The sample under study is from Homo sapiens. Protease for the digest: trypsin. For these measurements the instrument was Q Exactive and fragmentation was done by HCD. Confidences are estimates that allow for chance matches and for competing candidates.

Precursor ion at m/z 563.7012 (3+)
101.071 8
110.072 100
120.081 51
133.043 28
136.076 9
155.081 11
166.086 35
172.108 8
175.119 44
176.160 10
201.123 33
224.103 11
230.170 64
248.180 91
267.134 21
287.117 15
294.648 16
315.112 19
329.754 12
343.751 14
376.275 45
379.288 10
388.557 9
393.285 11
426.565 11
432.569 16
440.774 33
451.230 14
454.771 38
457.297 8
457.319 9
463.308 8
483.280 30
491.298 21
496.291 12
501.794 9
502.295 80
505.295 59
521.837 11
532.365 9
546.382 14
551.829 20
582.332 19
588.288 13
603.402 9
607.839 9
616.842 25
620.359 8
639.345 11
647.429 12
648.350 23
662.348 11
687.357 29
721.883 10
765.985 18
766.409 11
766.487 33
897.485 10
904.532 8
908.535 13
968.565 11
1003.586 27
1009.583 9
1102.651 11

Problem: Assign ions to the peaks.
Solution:
- 101.071: imm(Q)
- 230.170: tag ion
- 343.751: b2++
- 376.275: y1+
- 393.285: b3++
- 457.319: b4++
- 502.295: y7++
- 521.837: b5++
- 546.382: y3+
- 551.829: y8++
- 647.429: y4+
- 904.532: y6+
- 1003.586: y7+
- 1102.651: y8+

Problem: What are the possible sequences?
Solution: [+229.1629]-K[+229.1629]VVQETGIK[+229.1629], probability 99%

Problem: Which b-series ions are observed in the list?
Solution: b2, b3, b4 and b5.

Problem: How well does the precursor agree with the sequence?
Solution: Error in ppm: +0.8 (calculated m/z 563.7008).

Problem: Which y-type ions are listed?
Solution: y1, y3, y4, y6, y7 and y8.